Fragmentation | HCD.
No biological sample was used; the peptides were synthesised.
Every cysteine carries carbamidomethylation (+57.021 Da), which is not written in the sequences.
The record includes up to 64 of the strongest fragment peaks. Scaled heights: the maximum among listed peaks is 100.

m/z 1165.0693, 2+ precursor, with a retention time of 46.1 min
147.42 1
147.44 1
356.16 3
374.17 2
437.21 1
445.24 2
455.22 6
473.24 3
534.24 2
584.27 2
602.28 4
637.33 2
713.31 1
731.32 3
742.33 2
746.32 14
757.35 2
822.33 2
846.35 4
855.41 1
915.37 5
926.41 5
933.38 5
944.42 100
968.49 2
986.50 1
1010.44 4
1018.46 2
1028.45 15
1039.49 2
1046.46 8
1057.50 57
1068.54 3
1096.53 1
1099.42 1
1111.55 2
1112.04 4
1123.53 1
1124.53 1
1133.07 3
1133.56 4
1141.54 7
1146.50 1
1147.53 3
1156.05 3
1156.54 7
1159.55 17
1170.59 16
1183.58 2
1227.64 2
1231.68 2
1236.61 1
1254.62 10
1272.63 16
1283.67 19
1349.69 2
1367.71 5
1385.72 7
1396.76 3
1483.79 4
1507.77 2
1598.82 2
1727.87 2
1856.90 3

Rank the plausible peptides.
SAQSVEEDSILIIPTPDEEEK
Reliability: high, 99%

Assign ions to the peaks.
356.16 -> b4-H2O; 374.17 -> b4; 445.24 -> a5; 455.22 -> b5-H2O; 473.24 -> b5; 534.24 -> y4; 584.27 -> b6-H2O; 602.28 -> b6; 713.31 -> b7-H2O; 731.32 -> b7; 746.32 -> y6; 846.35 -> b8; 915.37 -> b9-H2O; 926.41 -> y8-H2O; 933.38 -> b9; 944.42 -> y8; 1018.46 -> a10; 1028.45 -> b10-H2O; 1039.49 -> y9-H2O; 1046.46 -> b10; 1057.50 -> y9; 1141.54 -> b11-H2O; 1156.54 -> parent-NH3^2; 1159.55 -> b11; 1170.59 -> y10; 1254.62 -> b12-H2O; 1272.63 -> b12; 1283.67 -> y11; 1367.71 -> b13-H2O; 1385.72 -> b13; 1396.76 -> y12; 1483.79 -> y13; 1598.82 -> y14; 1727.87 -> y15; 1856.90 -> y16